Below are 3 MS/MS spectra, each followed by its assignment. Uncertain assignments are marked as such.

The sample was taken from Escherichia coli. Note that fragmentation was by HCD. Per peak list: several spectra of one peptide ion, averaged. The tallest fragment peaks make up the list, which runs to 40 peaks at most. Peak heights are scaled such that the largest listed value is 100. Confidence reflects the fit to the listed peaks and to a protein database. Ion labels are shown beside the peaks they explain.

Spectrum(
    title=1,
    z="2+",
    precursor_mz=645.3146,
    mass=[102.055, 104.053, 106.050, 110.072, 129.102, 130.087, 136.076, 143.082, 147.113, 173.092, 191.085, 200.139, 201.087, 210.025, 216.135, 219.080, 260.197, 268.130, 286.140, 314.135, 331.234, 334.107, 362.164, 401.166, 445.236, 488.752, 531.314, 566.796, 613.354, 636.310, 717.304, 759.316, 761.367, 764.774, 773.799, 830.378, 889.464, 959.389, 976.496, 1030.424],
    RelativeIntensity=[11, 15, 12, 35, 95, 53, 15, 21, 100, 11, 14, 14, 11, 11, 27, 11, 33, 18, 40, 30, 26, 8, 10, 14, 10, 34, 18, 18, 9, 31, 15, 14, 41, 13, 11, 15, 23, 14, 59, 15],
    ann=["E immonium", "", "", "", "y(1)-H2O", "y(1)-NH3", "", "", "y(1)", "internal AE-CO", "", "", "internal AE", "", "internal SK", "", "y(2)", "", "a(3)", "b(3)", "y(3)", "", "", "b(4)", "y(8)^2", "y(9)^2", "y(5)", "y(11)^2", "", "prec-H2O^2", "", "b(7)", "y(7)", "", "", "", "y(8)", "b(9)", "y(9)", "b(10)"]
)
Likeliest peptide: (fo)-EGVSKDDAEALK - 0.99
Taxon: Escherichia coli

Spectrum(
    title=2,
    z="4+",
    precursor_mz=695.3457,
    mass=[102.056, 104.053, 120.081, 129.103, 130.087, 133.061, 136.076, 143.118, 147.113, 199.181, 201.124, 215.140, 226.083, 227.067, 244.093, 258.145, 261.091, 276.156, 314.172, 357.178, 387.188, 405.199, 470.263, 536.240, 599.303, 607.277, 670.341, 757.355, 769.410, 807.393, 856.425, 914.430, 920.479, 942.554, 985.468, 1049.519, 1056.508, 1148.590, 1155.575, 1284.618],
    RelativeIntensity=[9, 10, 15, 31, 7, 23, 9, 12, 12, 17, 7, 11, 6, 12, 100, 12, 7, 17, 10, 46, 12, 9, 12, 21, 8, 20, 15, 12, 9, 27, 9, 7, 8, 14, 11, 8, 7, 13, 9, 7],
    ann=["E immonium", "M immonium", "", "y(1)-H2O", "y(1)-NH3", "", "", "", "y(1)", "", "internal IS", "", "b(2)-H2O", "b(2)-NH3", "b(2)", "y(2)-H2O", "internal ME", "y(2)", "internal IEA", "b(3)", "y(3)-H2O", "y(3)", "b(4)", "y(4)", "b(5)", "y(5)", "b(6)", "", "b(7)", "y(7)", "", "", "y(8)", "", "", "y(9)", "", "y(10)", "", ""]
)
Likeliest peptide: DQIIEAVAAM(cam)SVMDVVELISAMEEK - 0.50 / DQIIEAVAAMSVM(cam)DVVELISAMEEK - 0.40 / DQIIEAVAAMSVMD(cam)VVELISAMEEK - 0.10
Localization is not certain.
Taxon: Escherichia coli

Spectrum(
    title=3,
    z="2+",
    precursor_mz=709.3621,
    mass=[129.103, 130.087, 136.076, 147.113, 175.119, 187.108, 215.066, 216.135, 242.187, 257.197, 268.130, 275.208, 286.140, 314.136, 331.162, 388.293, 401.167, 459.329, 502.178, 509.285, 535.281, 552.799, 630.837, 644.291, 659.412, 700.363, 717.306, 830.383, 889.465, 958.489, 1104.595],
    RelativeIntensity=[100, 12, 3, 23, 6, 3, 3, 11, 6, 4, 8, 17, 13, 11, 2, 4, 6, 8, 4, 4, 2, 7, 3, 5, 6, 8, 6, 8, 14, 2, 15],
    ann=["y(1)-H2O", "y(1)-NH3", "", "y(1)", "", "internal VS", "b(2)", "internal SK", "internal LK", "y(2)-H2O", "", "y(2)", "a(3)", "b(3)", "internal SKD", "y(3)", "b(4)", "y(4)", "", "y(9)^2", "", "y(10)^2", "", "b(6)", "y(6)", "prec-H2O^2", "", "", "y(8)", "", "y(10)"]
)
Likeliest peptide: (fo)-EGVSKDDAEALKK - 0.99
Taxon: Escherichia coli